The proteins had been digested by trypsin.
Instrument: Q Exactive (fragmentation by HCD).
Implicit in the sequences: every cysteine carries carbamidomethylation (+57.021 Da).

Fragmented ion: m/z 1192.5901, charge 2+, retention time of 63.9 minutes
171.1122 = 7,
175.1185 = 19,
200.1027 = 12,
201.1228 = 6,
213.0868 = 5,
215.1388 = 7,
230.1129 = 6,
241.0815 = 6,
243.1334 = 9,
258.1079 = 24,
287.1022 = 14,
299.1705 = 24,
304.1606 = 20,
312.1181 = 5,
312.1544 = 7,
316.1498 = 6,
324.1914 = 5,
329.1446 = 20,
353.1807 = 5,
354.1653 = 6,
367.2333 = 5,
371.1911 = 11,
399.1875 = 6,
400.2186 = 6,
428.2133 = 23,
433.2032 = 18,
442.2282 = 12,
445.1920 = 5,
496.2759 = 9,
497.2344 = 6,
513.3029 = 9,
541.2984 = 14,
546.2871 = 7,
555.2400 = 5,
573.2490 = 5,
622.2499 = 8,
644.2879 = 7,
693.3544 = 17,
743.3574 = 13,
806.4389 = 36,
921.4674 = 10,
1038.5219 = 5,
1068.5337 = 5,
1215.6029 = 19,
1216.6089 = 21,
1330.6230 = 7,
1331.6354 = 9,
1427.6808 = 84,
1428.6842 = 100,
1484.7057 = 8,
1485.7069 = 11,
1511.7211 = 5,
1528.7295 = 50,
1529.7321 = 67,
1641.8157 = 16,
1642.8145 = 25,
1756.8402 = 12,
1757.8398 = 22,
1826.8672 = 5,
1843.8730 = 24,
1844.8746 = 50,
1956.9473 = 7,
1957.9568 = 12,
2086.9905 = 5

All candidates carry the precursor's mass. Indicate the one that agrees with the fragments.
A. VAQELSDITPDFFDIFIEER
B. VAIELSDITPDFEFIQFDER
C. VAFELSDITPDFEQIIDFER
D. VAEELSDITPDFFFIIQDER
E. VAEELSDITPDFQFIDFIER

Answer: A

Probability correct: 0.99
Peak identities: 171.11 b2 | 175.12 y1 | 200.10 int. AQ | 201.12 int. LS | 213.09 int. PD | 215.14 int. IT | 230.11 int. QE-CO | 243.13 int. EL | 258.11 int. QE | 299.17 b3 | 304.16 y2 | 316.15 int. LSD | 329.14 int. AQE | 353.18 int. QEL-H2O | 371.19 int. QEL | 400.22 a4 | 428.21 b4 | 433.20 y3 | 442.23 int. AQEL | 445.19 int. ELSD | 513.30 a5 | 541.30 b5 | 546.29 y4 | 622.25 int. PDFFD | 693.35 y5 | 743.36 b7 | 806.44 y6 | 921.47 y7 | 1068.53 y8 | 1215.60 y9 | 1216.61 y9 iso1 | 1330.62 y10 | 1331.64 y10 iso1 | 1427.68 y11 | 1428.68 y11 iso1 | 1528.73 y12 | 1529.73 y12 iso1 | 1641.82 y13 | 1642.81 y13 iso1 | 1756.84 y14 | 1757.84 y14 iso1 | 1843.87 y15 | 1844.87 y15 iso1 | 1956.95 y16 | 1957.96 y16 iso1